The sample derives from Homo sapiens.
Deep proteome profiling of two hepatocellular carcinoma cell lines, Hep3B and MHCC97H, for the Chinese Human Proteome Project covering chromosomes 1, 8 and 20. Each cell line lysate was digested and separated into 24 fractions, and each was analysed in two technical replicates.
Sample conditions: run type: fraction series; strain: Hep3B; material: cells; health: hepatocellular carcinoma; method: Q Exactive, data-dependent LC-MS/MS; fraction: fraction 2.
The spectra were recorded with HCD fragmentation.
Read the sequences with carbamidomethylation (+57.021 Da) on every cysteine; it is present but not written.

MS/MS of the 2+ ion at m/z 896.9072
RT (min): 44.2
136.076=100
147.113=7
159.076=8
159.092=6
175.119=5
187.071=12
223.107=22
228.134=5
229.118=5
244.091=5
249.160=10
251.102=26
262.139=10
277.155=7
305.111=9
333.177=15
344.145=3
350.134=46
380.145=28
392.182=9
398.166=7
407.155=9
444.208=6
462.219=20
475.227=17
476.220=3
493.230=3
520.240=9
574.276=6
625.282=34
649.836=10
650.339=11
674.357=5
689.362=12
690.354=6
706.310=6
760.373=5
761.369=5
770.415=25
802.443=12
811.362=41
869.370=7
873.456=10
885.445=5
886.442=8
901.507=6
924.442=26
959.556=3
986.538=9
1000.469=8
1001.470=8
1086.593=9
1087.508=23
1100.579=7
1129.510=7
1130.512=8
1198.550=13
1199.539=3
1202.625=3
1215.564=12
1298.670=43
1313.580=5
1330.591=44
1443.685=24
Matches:
- DAYLDQYLWYEADK - 0.99
PTMs: none
Elemental formula: C84H113N17O27
Monoisotopic mass: 1791.7992 Da
Error: +0.4 ppm
Intensity explained: 59%
Backbone bonds with an ion: 12 of 13
Protein: Pre-mRNA-processing-splicing factor 8 (PRPF8, Q6P2Q9)
Organism: Homo sapiens
Measured neutral mass: 1791.800 Da
Fragment ions: Y immonium = 136.08 | y1 = 147.11 | a2 = 159.08 | W immonium = 159.09 | b2 = 187.07 | internal LD = 229.12 | internal DQ = 244.09 | internal YL-CO = 249.16 | y2 = 262.14 | internal YL = 277.16 | y3 = 333.18 | b3 = 350.13 | internal YLD = 392.18 | internal DQY = 407.16 | y4-H2O = 444.21 | y4 = 462.22 | internal YLDQ = 520.24 | y5 = 625.28 | b6 = 706.31 | y6 = 811.36 | b7 = 869.37 | y7 = 924.44 | y8 = 1087.51 | y9-NH3 = 1198.55 | y9 = 1215.56 | b10-H2O = 1313.58 | y10 = 1330.59 | y11 = 1443.69